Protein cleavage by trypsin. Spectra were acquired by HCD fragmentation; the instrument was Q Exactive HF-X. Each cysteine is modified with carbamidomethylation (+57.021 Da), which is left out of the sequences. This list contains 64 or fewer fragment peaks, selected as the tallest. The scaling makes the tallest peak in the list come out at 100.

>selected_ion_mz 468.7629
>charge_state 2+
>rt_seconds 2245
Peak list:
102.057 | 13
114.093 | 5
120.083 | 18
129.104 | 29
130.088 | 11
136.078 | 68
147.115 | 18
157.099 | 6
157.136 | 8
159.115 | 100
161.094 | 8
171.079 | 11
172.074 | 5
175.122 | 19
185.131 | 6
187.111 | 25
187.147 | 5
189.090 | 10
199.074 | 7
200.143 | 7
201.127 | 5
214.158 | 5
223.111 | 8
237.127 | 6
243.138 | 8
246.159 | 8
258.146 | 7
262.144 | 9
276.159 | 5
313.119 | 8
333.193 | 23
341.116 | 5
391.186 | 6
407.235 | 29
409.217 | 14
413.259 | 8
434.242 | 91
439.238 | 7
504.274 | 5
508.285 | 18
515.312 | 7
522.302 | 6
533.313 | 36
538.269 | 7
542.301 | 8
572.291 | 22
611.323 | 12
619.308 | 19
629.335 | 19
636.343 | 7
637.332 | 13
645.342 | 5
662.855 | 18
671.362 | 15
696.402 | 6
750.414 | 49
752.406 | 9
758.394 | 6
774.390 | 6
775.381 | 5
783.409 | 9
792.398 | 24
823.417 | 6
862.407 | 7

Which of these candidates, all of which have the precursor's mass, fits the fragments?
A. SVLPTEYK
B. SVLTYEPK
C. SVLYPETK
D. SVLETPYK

D, peptide SVLETPYK. The matched b and y ions number 4 for A, 4 for B, 4 for C and 6 for D.

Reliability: 0.99
Peak labels:
imm(E)	102.057
y1-H2O	129.104
y1-NH3	130.088
imm(Y)	136.078
y1	147.115
a2	159.115
b2	187.111
y3	407.235
y4	508.285
y5	637.332
y6	750.414